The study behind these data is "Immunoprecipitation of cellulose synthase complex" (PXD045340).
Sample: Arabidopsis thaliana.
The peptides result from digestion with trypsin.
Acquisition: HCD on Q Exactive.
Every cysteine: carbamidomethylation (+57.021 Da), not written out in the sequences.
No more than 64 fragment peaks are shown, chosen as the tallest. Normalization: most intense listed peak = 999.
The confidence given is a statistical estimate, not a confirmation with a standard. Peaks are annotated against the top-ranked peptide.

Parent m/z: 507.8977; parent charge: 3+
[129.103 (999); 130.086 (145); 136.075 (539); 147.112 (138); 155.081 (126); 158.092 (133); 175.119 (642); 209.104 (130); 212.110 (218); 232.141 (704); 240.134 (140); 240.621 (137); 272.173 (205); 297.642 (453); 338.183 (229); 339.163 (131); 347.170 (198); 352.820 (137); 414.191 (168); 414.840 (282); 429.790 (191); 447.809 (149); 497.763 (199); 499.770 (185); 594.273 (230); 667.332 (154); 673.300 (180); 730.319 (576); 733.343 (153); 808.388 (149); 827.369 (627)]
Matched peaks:
175.119 → y1 +R
232.141 → y2 +G
347.170 → y3 +D
673.300 → y5 +YY
730.319 → y6 +G
827.369 → y7 +P
414.191 → y7^2
212.110 → b3^2 +REH
240.621 → b4^2 +G
594.273 → b5 +N
297.642 → b5^2
158.092 → y1-NH3
339.163 → b6-H2O^2
155.081 → int(PG)
136.075 → immonium Y
Candidates:
1. REHGNTPGYYDGR (99%)
Modifications: none
Precursor error: -2.9 ppm
Cleavages seen: 9 of 12
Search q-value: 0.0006
Observed mass: 1520.671 Da
Stretches of unproven order: R1-H3